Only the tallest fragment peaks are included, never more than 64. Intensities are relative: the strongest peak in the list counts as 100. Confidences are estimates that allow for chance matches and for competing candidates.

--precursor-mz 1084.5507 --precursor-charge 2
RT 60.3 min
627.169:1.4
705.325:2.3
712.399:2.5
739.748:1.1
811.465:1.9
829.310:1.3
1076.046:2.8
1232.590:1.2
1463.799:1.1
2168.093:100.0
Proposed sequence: VNLSGM[Oxidation]SPNNDLVVSEVIHK
Match confidence: 60%
Annotated peaks: y6 = 712.399, y7 = 811.465, y13 = 1463.799, b7 = 705.325, prec-NH3++ = 1076.046, prec = 2168.093

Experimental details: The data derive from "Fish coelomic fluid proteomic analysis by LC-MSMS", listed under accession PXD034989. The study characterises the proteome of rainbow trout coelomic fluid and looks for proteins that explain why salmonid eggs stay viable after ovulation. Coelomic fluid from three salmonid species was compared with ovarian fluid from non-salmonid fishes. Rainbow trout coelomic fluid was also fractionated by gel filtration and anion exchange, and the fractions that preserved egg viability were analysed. Peptides were produced with trypsin as the protease. Tandem mass spectra were obtained on timsTOF Pro.